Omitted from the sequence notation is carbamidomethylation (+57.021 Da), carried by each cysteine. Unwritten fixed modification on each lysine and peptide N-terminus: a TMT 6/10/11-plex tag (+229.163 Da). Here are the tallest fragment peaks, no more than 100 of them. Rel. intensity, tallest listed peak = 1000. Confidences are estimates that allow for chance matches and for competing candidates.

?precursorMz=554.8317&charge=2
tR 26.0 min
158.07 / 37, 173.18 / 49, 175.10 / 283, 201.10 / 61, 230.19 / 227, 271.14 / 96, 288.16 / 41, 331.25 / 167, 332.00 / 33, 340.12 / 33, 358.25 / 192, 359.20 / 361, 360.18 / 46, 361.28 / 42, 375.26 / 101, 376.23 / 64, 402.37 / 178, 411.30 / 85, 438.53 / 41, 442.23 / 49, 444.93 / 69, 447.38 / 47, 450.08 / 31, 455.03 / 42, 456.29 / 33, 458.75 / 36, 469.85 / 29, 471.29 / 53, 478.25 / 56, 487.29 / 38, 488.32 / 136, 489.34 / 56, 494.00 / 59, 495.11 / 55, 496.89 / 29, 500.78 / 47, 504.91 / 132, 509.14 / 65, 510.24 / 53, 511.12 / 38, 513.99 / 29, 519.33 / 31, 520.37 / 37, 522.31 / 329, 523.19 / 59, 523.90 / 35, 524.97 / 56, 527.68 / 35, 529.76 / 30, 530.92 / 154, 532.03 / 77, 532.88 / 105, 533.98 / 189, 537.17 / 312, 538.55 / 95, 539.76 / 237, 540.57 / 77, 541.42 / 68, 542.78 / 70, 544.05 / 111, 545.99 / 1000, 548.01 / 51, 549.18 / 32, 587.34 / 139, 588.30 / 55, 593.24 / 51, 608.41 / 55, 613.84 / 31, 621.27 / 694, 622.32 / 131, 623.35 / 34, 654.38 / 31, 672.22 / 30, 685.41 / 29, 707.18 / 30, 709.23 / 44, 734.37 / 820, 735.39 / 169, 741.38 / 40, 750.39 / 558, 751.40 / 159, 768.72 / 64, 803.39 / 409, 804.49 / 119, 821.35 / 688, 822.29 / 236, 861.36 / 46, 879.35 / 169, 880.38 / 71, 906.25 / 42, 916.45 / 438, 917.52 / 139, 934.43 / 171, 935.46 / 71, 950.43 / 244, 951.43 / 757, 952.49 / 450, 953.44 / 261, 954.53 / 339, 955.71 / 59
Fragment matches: [(158.07, "y1-17"), (175.10, "y1"), (271.14, "y2-17"), (288.16, "y2"), (331.25, "a1"), (358.25, "y3-17"), (359.20, "b1"), (360.18, "b1 iso1"), (375.26, "y3"), (488.32, "y4"), (489.34, "y4 iso1"), (522.31, "b2"), (523.19, "b2 iso1"), (545.99, "parent-18^2+"), (587.34, "y5"), (588.30, "y5 iso1"), (593.24, "a3"), (621.27, "b3"), (622.32, "b3 iso1"), (734.37, "b4"), (735.39, "b4 iso1"), (750.39, "y6"), (751.40, "y6 iso1"), (803.39, "b5-18"), (804.49, "b5-18 iso1"), (821.35, "b5"), (822.29, "b5 iso1"), (916.45, "b6-18"), (917.52, "b6-18 iso1"), (934.43, "b6"), (935.46, "b6 iso1")]
Match: EYVISIR
Estimated probability: 0.99
PTMs: only the fixed ones
Monoisotopic mass: 1107.6491 Da
Precursor mass error: -0.2 ppm
Intensity explained: 55%
Bonds covered: 6 of 6
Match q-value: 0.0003
Protein match: Terminal uridylyltransferase 4 (TUT4, Q5TAX3)
Species: Homo sapiens

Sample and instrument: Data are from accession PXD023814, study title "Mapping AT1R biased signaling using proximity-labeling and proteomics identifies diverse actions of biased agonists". The sample was taken from Homo sapiens. Sample conditions: material: cells (streptavidin-enriched proximity-labeled proteins); genotype: doxycycline-inducible AT1R-APEX overexpression; extract: biotin-streptavidin enrichment; method: TMT multiplexed labeling, Orbitrap. Digestion: trypsin. Fragmented using CID. MS2 resolution: low (0.5 m/z tolerance).